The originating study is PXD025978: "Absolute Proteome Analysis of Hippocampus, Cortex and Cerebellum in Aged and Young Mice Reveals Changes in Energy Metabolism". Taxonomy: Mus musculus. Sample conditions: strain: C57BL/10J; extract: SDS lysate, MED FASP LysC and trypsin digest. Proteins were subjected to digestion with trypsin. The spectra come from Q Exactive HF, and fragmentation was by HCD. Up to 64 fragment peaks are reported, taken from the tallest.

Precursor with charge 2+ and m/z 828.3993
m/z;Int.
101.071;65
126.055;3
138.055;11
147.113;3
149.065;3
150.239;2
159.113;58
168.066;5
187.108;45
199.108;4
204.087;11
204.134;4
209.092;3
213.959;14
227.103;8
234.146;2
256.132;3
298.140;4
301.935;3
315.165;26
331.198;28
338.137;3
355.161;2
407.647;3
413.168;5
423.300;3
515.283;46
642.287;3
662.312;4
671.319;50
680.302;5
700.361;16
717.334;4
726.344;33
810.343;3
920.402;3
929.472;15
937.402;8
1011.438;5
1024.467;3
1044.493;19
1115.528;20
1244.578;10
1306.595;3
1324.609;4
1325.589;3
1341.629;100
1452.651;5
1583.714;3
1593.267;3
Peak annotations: y1+ (147.113); y2+ (234.146); y3+ (331.198); y5+ (515.283); y7+ (700.361); y9+ (929.472); y10+ (1044.493); y11+ (1115.528); y12+ (1244.578); y13+ (1341.629); y13++ (671.319); b2+ (187.108); b3+ (315.165); b13+ (1325.589); y13-NH3+ (1324.609); y13-H2O++ (662.312); y14-NH3+ (1452.651); y14-H2O++ (726.344); b3-NH3+ (298.140); a2+ (159.113); int(PE-CO) (199.108); int(PE-H2O) (209.092); int(PE) (227.103); int(QPE) (355.161); int(PEAD) (413.168); imm(Q) (101.071)
Peptide matches:
#1 SVQPEADTQGQPSPSK, probability 0.99
Modified residues: none
Molecular formula: C68H110N20O28
Explained intensity: 84%
Cleavages seen: 11 of 15
Protein match: Protein bassoon (Bsn, O88737)
Precursor neutral mass: 1654.784 Da
Stretches of unproven order: S1-V2, T8-Q9, G10-Q11, P12-S13